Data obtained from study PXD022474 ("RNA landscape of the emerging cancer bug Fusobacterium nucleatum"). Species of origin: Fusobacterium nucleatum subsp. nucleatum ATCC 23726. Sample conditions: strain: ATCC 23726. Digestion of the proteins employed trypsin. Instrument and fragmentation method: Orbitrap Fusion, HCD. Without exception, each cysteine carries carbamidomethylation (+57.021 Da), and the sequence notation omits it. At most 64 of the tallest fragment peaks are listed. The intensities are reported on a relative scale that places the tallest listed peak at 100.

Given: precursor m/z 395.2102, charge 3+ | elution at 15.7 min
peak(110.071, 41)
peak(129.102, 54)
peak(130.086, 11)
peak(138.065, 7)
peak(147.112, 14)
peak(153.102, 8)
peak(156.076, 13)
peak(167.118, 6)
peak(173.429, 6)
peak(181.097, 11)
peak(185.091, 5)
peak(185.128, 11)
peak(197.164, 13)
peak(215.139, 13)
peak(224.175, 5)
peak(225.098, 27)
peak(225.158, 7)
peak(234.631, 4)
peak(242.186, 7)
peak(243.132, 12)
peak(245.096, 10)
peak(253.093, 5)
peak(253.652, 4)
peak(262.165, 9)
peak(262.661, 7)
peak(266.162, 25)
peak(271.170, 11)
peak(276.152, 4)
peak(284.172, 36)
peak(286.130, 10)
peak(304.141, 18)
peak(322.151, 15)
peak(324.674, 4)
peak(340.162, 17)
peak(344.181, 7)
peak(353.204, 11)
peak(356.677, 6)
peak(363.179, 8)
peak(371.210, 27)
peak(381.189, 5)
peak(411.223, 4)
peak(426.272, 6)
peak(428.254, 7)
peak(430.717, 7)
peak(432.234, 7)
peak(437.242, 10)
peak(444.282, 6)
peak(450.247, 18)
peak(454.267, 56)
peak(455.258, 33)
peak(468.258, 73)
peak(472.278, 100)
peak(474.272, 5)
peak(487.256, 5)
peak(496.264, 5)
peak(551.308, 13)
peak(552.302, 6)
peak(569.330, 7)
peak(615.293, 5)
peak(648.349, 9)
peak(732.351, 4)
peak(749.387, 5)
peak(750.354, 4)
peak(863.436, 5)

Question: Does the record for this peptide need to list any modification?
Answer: Yes. The peptide carries the following: oxidation on M6.

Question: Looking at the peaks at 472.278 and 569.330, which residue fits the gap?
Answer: A residue mass of 97.053, that of proline (P), matches the observed gap of 97.052.

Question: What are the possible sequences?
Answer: {"KLETPM[Oxidation]PSHK": "very high, 99%"}

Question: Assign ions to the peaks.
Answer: 110.071: imm H; 129.102: y1-H2O+; 130.086: y1-NH3+; 147.112: y1+; 185.091: internal-PS; 224.175: b2-H2O+; 225.098: internal-SH; 225.158: b2-NH3+; 234.631: y4++; 242.186: b2+; 245.096: internal-PM[Oxidation]; 266.162: y2-H2O+; 284.172: y2+; 304.141: internal-PSH-H2O; 322.151: internal-PSH; 344.181: internal-LET; 356.677: y6++; 444.282: a4+; 450.247: y4-H2O+; 454.267: b4-H2O+; 468.258: y4+; 472.278: b4+; 552.302: b5-NH3+; 569.330: b5+; 615.293: y5+; 648.349: y6-CH4SO+